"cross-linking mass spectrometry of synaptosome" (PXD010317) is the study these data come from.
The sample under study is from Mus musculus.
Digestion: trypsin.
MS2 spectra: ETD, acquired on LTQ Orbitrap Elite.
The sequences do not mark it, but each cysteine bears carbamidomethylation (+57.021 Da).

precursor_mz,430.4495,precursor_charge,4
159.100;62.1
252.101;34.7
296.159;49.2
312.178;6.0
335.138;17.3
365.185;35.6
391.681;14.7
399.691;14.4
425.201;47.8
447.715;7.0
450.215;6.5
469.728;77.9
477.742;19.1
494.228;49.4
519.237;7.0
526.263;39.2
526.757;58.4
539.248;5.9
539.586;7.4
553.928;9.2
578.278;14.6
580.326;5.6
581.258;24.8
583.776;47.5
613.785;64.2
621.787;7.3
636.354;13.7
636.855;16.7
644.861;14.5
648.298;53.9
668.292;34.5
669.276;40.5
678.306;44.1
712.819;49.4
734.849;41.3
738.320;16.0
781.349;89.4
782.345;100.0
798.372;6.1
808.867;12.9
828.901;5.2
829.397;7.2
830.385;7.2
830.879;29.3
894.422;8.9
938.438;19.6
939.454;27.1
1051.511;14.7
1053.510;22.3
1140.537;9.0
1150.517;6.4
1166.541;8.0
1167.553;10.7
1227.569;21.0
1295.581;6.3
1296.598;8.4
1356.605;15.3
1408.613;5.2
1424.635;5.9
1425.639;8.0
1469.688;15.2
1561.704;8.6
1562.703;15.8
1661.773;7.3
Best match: SM[Oxidation]LESSNRLDEEHR (prob. 0.99)
Modified residues: oxidation on M2
Formula: C67H111N23O28S
Calculated monoisotopic mass: 1717.7690 Da
Intensity explained: 71%
Backbone bonds with an ion: 12 of 13
Order not fixed by the main ion series: N7-R8
Assigned peaks: z(1) 159.100, c(2) 252.101, z(2) 296.159, y(2) 312.178, z(5) 2+ 335.138, c(3) 365.185, z(6) 2+ 391.681, z(3) 425.201, c(4) 494.228, c(9) 2+ 526.263, z(8) 2+ 526.757, z(13) 3+ 539.248, z(13) 3+ M+1 539.586, c(5) 581.258, c(10) 2+ 583.776, z(10) 2+ 613.785, c(11) 2+ 648.298, c(6) 668.292, z(5) 669.276, z(11) 2+ 678.306, c(12) 2+ 712.819, z(12) 2+ 734.849, c(13) 2+ 781.349, y(6) 798.372, c(8) 938.438, c(9) 1051.511, z(8)+H 1053.510, z(9)+H 1140.537, c(10) 1166.541, c(10) M+1 1167.553, z(10)+H 1227.569, c(11) 1295.581, z(11)+H 1356.605, c(12) 1424.635, c(12) M+1 1425.639, z(12)+H 1469.688, c(13) 1561.704, c(13) M+1 1562.703